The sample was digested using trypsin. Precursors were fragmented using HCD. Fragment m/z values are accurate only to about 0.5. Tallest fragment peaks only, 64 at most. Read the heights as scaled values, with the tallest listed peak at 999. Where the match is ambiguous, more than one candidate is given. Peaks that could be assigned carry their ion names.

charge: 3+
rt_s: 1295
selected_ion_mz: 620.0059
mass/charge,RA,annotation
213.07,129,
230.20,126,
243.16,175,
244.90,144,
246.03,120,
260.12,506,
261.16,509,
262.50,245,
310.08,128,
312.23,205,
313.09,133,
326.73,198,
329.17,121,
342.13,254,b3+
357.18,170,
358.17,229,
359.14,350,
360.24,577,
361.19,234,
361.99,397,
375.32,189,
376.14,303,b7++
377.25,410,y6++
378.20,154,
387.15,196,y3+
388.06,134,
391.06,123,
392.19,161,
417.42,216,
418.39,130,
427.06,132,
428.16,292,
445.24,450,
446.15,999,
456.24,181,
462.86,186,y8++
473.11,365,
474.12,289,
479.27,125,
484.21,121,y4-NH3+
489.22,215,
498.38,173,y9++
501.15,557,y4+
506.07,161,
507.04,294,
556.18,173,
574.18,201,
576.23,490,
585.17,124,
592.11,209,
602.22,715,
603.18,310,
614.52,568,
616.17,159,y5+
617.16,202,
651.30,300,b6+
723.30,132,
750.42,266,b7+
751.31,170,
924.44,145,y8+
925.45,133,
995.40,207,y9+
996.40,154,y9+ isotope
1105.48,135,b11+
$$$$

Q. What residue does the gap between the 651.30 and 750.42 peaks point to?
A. The peaks are 99.12 apart, matching valine (V) with residue mass 99.07.

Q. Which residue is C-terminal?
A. R, arginine.

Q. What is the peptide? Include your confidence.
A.
1. GKRPIVVIAGNHDNPDR: firm

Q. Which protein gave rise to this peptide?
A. Nuclease SbcCD subunit D (sbcD, P23479), residues 74 to 90.

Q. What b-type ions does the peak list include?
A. b3, b6, b7 and b11.

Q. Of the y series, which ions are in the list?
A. y3, y4, y5, y6, y8 and y9.

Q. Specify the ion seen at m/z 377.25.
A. The peak at m/z 377.25 belongs to y6++, i.e. the last 6 residues (HDNPDR), charge 2+.